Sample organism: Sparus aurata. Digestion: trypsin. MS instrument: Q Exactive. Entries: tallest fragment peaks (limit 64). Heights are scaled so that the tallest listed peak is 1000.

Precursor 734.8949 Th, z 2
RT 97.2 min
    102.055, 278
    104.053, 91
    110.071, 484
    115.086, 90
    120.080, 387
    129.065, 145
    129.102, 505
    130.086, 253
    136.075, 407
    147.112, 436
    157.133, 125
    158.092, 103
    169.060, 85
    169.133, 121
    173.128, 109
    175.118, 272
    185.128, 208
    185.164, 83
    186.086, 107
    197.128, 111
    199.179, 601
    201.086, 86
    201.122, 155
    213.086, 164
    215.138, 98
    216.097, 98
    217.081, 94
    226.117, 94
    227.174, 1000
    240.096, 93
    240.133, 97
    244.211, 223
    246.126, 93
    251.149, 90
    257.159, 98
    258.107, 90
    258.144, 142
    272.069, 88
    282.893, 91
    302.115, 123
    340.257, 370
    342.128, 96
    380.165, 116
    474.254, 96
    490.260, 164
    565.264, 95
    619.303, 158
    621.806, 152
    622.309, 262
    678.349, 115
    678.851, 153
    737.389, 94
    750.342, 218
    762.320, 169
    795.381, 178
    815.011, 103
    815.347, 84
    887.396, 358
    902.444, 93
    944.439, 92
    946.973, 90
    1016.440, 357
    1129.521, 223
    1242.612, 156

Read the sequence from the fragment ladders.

Precursor: m/z 734.8949; charge: 2+; neutral mass: 1467.775 Da.

We read the y series from the C-terminus, starting from water plus a proton (19.018):
y1 147.112: +128.094 = K
y ion 490.260: +343.148 = residues not identified by this step
y ion 619.303: +129.043 = E
y ion 750.342: +131.039 = M
y ion 887.396: +137.054 = H
y ion 1016.440: +129.044 = E
y ion 1129.521: +113.081 = L/I
y ion 1242.612: +113.091 = L/I
Gap between the last y ion and the whole peptide (MH+): 226.17 = possibly L/I + L/I

The b ladder begins at 1.007 (a proton) and is read from the N-terminus:
b2 227.174: +226.167 = possibly L/I + L/I
b3 340.257: +113.083 = L/I

So far the sequence reads {226.167}LLEHME{343.148}K, with masses in place of the unread parts. L = Leu or Ile.

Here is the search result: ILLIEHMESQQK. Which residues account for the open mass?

IL accounts for the 226.167 gap (calc. 226.168).
SQQ accounts for the 343.148 gap (calc. 343.149).
The peptide's calculated mass is 1467.776 Da.

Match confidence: near certain, 99%
Fragment assignments: 102.06 is imm(E), 104.05 is imm(M), 110.07 is imm(H), 129.10 is y1-H2O, 130.09 is y1-NH3, 147.11 is y1, 199.18 is a2, 216.10 is SQ internal, 217.08 is ES internal, 227.17 is b2, 257.16 is y2-H2O, 258.14 is y2-NH3, 340.26 is b3, 490.26 is y4, 565.26 is y9^2, 619.30 is y5, 621.81 is y10^2, 678.35 is y11^2, 678.85 is y11^2 13C, 750.34 is y6, 887.40 is y7, 1016.44 is y8, 1129.52 is y9, 1242.61 is y10